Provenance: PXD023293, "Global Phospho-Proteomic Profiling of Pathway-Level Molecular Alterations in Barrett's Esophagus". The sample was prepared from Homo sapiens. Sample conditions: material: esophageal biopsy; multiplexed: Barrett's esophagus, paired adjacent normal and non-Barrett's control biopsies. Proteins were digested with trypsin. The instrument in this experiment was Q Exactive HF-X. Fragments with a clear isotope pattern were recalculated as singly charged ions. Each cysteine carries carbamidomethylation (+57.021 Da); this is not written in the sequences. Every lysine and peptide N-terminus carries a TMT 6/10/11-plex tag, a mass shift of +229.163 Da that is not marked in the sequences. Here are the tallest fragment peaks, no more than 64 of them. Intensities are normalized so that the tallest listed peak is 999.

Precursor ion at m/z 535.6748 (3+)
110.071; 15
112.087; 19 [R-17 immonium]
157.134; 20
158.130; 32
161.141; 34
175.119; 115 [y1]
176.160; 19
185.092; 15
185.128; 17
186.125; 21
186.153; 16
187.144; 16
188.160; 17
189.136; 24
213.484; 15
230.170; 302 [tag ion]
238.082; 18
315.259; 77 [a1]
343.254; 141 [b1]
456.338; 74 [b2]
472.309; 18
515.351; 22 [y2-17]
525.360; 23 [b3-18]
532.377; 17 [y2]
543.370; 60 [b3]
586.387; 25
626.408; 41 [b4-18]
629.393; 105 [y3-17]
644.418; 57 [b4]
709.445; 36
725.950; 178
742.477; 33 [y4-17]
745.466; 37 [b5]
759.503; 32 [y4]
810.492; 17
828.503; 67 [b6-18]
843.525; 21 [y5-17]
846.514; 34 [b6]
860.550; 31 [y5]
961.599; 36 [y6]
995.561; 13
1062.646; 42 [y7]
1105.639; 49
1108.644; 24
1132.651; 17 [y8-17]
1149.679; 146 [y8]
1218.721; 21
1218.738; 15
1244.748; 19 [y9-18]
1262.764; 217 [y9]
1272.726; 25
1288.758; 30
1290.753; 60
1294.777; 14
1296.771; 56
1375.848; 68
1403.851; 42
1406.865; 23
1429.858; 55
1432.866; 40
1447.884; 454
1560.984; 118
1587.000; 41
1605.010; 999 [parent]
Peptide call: IISTTTLNKR [very high, 99%]
Modifications: only the fixed ones
Molecular formula: C65[13C]8H131N17[15N]2O20
Theoretical neutral mass: 1604.0027 Da
Matched intensity: 62%
Cleavages seen: 8 of 9
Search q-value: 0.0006
Protein's organism: Homo sapiens